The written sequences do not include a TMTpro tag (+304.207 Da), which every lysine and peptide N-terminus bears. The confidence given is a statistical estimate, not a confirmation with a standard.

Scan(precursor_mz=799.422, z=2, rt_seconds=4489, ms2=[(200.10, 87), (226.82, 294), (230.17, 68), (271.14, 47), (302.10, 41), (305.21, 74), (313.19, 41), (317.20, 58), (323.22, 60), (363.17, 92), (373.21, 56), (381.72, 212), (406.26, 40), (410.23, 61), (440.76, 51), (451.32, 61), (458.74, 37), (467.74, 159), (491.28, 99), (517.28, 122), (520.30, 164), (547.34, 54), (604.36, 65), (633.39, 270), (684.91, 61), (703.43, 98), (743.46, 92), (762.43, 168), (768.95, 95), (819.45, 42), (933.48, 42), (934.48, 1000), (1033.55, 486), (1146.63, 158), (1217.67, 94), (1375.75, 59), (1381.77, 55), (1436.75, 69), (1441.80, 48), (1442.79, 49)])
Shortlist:
1) TNLEGDVLAQAY, probability 0.99
PTMs: only the fixed ones
Calculated mass: 1596.8320 Da
Matched intensity: 57%
Backbone bonds with an ion: 9 of 11
Protein match: Elongation factor Ts (tsf, P61331)
Protein positions: 102-113
Specificity: one end was not made by the enzyme
Fragment annotation: {"200.10": "internal AQ", "271.14": "internal AQA", "302.10": "internal EGD", "305.21": "tag ion", "313.19": "internal LAQ", "363.17": "y3-H2O", "406.26": "b1", "520.30": "b2", "633.39": "b3", "762.43": "b4", "819.45": "b5", "934.48": "b6", "1033.55": "b7", "1146.63": "b8", "1217.67": "b9"}

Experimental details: Proteolysis was carried out with trypsin. The measurements were made on Orbitrap Fusion Lumos.